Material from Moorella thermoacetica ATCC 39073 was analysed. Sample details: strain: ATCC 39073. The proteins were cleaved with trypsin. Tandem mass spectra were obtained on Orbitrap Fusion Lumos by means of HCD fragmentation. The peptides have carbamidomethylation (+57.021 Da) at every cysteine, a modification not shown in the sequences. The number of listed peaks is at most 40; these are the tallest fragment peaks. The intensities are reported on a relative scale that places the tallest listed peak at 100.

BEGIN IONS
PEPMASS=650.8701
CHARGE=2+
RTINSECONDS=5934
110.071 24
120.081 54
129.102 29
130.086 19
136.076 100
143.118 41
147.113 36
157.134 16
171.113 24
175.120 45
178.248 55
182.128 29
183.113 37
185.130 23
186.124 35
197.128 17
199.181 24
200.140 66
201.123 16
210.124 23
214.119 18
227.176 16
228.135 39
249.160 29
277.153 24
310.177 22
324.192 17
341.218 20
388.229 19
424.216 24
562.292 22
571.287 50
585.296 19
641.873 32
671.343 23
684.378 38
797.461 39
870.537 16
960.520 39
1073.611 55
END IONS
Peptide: QVLYLIFNYK (prob. 99%)
Elemental formula: C65H97N13O15 | Precursor mass error: +2.3 ppm | Share of listed intensity explained: 62%
Marked peaks: 147.113 y1 +K; 310.177 y2 +Y; 424.216 y3 +N; 571.287 y4 +F; 684.378 y5 +I; 797.461 y6 +L; 960.520 y7 +Y; 1073.611 y8 +L; 228.135 b2 +QV; 341.218 b3 +L; 129.102 y1-H2O; 130.086 y1-NH3; 210.124 b2-H2O; 324.192 b3-NH3; 200.140 a2; 641.873 precursor-H2O++; 199.181 LI-CO internal; 227.176 LI internal; 249.160 LY-CO internal; 277.153 LY internal; 120.081 Imm-F; 136.076 Imm-Y